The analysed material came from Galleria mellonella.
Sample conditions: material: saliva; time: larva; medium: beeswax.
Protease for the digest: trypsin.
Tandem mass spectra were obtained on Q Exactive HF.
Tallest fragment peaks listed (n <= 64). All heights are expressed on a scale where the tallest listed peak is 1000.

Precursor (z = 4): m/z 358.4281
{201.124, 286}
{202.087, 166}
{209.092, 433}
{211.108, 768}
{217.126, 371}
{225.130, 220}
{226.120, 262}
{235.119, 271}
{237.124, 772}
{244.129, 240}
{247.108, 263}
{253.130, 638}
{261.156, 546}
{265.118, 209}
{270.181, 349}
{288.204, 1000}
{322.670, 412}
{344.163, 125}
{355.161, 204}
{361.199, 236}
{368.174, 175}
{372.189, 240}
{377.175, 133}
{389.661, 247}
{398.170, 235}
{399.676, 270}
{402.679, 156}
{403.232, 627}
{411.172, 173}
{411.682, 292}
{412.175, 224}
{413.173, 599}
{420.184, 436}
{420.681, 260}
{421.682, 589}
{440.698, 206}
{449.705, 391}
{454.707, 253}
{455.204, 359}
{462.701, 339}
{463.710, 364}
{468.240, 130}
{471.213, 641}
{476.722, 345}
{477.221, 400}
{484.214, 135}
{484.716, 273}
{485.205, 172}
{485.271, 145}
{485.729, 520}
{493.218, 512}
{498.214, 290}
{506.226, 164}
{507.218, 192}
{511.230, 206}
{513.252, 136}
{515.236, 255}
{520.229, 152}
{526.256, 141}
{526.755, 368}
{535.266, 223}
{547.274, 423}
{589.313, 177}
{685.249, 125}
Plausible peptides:
1. YTPVIEQTSLNK, carrying a calcium ion in place of two protons (+37.947 Da) at an undetermined site [40%]
2. something unlisted [60%]
Measured neutral mass: 1429.683 Da
Peak identities: a2+ = 237.124, y2+ = 261.156, y8++ = 485.729, y7-H2O++ = 420.184, y8-NH3++ = 477.221, y9-NH3++ = 526.755, y8-H2O++ = 476.722, b2-H2O+ = 247.108, y7-NH3++ = 420.681, y2-NH3+ = 244.129, y9++ = 535.266, b2+ = 265.118, y9-H2O++ = 526.256, b3-H2O+ = 344.163